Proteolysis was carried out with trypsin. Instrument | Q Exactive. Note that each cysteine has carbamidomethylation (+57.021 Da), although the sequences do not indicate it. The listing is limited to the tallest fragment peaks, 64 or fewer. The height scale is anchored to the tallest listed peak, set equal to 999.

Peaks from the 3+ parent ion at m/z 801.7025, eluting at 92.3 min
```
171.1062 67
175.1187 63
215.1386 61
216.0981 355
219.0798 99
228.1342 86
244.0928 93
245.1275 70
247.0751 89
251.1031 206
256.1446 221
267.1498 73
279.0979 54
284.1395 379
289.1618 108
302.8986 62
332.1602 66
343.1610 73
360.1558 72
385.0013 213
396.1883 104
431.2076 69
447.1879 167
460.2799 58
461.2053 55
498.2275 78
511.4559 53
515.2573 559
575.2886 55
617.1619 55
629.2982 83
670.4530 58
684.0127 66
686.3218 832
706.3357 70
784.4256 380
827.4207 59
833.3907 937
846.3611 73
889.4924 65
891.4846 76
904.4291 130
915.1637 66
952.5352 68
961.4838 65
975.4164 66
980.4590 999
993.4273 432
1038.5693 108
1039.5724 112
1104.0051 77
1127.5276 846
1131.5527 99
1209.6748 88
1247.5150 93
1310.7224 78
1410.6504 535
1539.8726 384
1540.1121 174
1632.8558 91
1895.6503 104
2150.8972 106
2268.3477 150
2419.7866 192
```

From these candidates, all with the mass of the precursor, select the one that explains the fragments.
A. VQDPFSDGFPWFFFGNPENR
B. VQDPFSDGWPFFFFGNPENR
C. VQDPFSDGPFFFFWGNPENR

A, VQDPFSDGFPWFFFGNPENR. Matched b and y ions: 13 for A, 11 for B and 8 for C.

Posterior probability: 99%
Labelled peaks: 175.12 y1, 289.16 y2, 515.26 y4, 629.30 y5, 686.32 y6, 833.39 y7, 980.46 y8, 1127.53 y9, 1410.65 y11, 228.13 b2, 343.16 b3, 846.36 b8, 993.43 b9, 498.23 y4-NH3, 975.42 b9-H2O, 216.10 internal QD-CO, 244.09 internal QD, 245.13 internal PF, 256.14 internal PW-CO, 284.14 internal PW, 332.16 internal PFS, 360.16 internal DPF, 431.21 internal FPW, 447.19 internal DPFS